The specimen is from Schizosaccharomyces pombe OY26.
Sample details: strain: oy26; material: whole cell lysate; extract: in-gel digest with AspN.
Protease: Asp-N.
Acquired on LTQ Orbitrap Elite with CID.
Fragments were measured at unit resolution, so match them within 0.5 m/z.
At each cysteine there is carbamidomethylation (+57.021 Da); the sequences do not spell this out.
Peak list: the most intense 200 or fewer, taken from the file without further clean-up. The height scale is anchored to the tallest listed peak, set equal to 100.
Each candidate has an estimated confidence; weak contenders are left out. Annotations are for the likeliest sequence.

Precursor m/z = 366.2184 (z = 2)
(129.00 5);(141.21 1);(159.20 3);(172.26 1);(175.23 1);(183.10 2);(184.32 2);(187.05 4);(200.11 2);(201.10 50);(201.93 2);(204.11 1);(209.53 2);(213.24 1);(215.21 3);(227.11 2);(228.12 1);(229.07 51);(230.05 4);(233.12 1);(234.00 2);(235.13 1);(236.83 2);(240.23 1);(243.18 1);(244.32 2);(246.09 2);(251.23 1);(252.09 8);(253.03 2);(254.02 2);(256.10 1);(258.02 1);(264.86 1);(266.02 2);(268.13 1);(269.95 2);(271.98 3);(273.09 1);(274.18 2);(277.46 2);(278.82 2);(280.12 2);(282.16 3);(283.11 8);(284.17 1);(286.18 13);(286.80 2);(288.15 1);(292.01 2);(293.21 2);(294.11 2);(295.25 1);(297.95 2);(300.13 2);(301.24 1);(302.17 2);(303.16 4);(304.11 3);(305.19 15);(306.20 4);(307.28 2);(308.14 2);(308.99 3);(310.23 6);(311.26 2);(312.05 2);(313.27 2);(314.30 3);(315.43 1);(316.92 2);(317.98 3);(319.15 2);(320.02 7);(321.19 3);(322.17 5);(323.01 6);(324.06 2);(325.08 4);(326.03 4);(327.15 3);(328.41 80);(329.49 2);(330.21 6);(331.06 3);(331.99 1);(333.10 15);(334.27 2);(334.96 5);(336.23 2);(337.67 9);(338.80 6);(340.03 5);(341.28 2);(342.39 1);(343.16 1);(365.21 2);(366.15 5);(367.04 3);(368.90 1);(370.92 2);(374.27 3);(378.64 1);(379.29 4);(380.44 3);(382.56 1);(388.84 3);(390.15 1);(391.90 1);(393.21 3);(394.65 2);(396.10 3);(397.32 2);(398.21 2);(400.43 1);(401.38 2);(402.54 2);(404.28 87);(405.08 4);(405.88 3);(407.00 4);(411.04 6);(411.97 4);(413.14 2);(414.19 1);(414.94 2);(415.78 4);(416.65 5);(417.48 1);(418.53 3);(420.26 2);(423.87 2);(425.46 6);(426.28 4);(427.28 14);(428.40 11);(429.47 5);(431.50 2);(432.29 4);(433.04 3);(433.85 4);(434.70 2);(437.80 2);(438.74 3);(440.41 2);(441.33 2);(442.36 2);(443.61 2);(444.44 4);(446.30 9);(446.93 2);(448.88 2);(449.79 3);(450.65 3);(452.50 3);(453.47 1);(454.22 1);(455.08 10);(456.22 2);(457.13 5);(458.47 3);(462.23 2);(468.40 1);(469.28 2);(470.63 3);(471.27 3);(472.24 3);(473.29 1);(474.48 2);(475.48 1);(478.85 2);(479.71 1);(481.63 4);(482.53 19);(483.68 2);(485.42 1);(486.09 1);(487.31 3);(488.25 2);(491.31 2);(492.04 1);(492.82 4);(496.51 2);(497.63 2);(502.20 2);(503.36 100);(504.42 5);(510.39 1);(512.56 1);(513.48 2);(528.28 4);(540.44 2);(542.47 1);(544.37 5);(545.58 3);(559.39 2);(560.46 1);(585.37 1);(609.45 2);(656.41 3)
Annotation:
503.36	y5
404.28	y4
328.41	b3
229.07	b2
201.10	a2
305.19	y3
427.28	b4
252.09	y5++
310.23	b3-H2O
504.42	y5 iso1
528.28	b5
656.41	b6
Match: DLVVTKG
Conf.: very high
Formula: C32H58N8O11; Cleavages seen: 5 of 6; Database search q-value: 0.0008; From protein: Imidazole glycerol phosphate synthase hisHF (his4, O94303); Location: 245-251; Organism: Schizosaccharomyces pombe; Measured neutral mass: 730.422 Da; Order not shown by the fragments: D1-L2